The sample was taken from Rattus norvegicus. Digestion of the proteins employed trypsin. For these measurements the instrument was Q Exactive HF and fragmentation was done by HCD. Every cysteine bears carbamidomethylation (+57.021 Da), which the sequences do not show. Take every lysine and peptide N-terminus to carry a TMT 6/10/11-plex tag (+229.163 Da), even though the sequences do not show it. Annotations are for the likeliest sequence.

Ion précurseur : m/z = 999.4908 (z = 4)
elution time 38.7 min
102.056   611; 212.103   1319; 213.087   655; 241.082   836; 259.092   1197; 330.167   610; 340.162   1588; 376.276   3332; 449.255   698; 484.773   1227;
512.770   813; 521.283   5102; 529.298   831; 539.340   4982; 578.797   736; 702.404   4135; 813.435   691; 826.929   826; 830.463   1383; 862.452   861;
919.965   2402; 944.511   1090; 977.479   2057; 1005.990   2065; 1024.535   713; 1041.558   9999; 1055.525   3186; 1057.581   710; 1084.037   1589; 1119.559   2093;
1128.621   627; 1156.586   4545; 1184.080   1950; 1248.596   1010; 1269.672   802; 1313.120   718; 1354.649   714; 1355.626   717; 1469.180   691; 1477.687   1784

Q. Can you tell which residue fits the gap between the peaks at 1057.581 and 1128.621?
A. The spacing of 71.040 matches alanine (A), whose residue mass is 71.037.

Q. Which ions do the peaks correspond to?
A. 376.276 is y1 +K | 539.340 is y2 +Y | 702.404 is y3 +Y | 830.463 is y4 +Q | 944.511 is y5 +N | 1041.558 is y6 +P | 521.283 is y6 2+ | 1156.586 is y7 +D | 578.797 is y7 2+ | 1269.672 is y8 +L | 1057.581 is b8 | 1128.621 is b9 +A | 826.929 is b14 2+ | 862.452 is b15 2+ +A | 919.965 is b16 2+ +D | 977.479 is b17 2+ +N[+0.9840] | 1005.990 is b18 2+ +G | 1055.525 is b19 2+ +V | 1084.037 is b20 2+ +G | 1119.559 is b21 2+ +A | 1184.080 is b22 2+ +E | 1248.596 is b23 2+ +E | 1313.120 is b24 2+ +E | 1477.687 is b27 2+ +TLD | 813.435 is y4-NH3 | 1024.535 is y6-NH3 | 512.770 is y6-NH3 2+ | 1469.180 is b27-NH3 2+ | 212.103 is PN internal | 213.087 is DP internal | 241.082 is EE-H2O internal | 259.092 is EE internal | 330.167 is TLD internal | 340.162 is PNQ internal | 102.056 is immonium E

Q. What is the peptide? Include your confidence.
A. QLNQTTAAAATNHTADN[+0.9840]GVGAEEETLDPNQYYK
Reliability: very strong

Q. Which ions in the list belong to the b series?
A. b8, b9, b14, b15, b16, b17, b18, b19, b20, b21, b22, b23, b24 and b27.

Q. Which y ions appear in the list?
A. y1, y2, y3, y4, y5, y6, y7 and y8.

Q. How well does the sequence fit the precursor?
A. Against the calculated m/z of 999.4881, the error is +2.7 ppm.

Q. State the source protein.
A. Lysine--tRNA ligase (Kars1, Q5XIM7), residues 75 to 107 (shared; other genes: 1).